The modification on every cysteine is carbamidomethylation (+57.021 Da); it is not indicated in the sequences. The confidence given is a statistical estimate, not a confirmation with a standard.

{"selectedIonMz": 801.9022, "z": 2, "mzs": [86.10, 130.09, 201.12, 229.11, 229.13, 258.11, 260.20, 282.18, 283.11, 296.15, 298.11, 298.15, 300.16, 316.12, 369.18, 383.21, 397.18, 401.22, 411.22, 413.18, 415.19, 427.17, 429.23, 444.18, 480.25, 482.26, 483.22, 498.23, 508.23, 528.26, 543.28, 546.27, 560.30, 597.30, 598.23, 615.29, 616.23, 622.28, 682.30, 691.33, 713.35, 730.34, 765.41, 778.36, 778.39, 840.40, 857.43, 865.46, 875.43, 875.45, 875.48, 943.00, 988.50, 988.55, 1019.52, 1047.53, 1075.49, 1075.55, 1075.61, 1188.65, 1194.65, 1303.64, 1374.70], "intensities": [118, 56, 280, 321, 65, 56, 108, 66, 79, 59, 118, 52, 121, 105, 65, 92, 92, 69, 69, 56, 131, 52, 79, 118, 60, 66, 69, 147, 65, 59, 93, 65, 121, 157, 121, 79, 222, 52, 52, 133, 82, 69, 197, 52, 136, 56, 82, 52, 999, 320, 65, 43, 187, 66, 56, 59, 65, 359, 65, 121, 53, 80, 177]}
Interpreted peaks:
* 86.10 = immonium L/I
* 201.12 = a2
* 229.11 = b2
* 260.20 = y2
* 300.16 = b3
* 415.19 = b4
* 429.23 = internal DLSL
* 528.26 = b5
* 543.28 = y5-17
* 560.30 = y5
* 615.29 = b6
* 616.23 = internal PSMQGD
* 691.33 = y6
* 778.36 = y7
* 857.43 = y8-18
* 875.43 = y8
* 988.50 = y9
* 1075.55 = y10
* 1188.65 = y11
* 1303.64 = y12
* 1374.70 = y13
Proposed peptide: VEADLSLPSMQGDLK
P(correct): 90%
Alternative assignments: VEAEVSLPSMQGDLK [5%]
The evidence is split between these peptides.
Formula: C68H115N17O25S; Calculated monoisotopic mass: 1601.7971 Da; Precursor mass error: -4.5 ppm; Matched intensity: 53%; From protein: Protein AHNAK2 (AHNAK2, Q8IVF2); Order not shown by the fragments: V1-E2, Q11-D13, L14-K15

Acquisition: Organism(s): Homo sapiens. Digestion enzyme: trypsin. Instrument = TripleTOF 5600.